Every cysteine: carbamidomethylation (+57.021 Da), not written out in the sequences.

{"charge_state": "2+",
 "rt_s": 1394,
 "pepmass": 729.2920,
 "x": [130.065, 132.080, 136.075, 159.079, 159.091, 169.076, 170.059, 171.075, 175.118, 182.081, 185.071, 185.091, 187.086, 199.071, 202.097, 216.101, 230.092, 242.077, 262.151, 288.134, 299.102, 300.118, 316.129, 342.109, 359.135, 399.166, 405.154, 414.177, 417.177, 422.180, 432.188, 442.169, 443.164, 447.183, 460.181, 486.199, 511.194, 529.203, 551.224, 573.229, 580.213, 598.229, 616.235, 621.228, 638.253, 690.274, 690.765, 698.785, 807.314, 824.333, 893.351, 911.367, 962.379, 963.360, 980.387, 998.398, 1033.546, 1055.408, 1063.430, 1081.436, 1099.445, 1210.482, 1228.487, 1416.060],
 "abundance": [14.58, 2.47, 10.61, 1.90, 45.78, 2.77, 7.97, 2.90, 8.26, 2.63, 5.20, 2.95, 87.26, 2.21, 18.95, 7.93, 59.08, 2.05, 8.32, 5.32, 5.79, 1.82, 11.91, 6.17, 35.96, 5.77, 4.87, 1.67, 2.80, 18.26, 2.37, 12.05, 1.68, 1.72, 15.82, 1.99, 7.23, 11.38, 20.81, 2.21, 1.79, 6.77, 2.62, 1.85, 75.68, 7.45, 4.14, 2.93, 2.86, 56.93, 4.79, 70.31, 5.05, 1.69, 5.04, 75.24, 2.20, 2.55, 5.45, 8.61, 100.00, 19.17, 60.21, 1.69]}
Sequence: (carb)-WETSSWSECSR
Certainty: strong
Mods: carbamylation on the N-terminus
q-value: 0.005
Measured neutral mass: 1456.569 Da
Order not fixed by the main ion series: none
Assigned peaks: 159.091 imm. W | 175.118 y1 | 202.097 a1 | 230.092 b1 | 262.151 y2 | 359.135 b2 | 405.154 y3-NH3 | 422.180 y3 | 432.188 a3 | 442.169 b3-H2O | 447.183 y7-H2O++ | 460.181 b3 | 529.203 b4-H2O | 551.224 y4 | 616.235 b5-H2O | 621.228 y5-NH3 | 638.253 y5 | 807.314 y6-NH3 | 824.333 y6 | 893.351 y7-H2O | 911.367 y7 | 980.387 y8-H2O | 998.398 y8 | 1081.436 y9-H2O | 1099.445 y9 | 1210.482 y10-H2O | 1228.487 y10

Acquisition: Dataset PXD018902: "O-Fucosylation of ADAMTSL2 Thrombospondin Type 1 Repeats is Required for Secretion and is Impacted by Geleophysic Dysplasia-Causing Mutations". Taxonomy: Mus musculus. Recorded for this sample: strain: HEK293T (expression host); material: purified recombinant ADAMTSL2-Myc-6xHis protein. Protein digestion was performed with trypsin. Tandem mass spectra were obtained on Q Exactive by means of HCD fragmentation.